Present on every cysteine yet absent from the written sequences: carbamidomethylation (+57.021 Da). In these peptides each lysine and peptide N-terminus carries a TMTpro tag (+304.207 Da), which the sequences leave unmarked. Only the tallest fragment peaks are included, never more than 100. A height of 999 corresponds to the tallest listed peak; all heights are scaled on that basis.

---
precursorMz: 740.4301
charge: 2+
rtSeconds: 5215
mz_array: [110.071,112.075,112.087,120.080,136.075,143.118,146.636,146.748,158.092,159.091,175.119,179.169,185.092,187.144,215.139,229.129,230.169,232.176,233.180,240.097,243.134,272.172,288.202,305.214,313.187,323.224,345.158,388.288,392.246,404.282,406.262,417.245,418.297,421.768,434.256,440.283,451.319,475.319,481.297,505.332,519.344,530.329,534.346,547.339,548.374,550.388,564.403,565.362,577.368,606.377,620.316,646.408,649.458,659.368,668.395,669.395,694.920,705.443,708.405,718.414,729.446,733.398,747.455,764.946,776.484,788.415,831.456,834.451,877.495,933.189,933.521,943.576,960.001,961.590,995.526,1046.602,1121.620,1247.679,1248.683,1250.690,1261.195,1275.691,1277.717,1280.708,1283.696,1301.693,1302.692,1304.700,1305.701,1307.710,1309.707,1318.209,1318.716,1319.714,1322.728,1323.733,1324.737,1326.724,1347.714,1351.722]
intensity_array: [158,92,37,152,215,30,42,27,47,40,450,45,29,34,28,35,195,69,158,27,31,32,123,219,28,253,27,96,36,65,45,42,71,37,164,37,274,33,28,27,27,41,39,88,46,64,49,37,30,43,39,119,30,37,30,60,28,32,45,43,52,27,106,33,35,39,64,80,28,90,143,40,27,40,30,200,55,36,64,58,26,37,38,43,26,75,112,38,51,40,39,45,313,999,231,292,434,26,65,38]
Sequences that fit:
* ELVTLTCLAR (high)
PTMs: only the fixed ones | Elemental formula: C58[13C]7H115N15[15N]2O19S | Precursor error: +0.3 ppm | Termini: one end was not made by the enzyme | Stretches of unproven order: L8-A9
Annotated peaks: {"y1": 175.12, "tag ion": 305.21, "y9": 1046.60, "b1": 434.26, "y8": 933.52, "b3": 646.41, "b4": 747.46, "b2": 547.34, "y7": 834.45, "b7": 1121.62, "b4-H2O": 729.45, "y1-NH3": 158.09, "a1": 406.26, "b6-H2O": 943.58, "b6": 961.59, "y5": 620.32, "immonium R-NH3": 112.09, "y2-NH3": 229.13, "a2": 519.34, "y6": 733.40, "CLA internal": 345.16}

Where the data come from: This sample is of Homo sapiens origin. Cleaved with trypsin. Spectra from Orbitrap Exploris 480, fragmentation method HCD.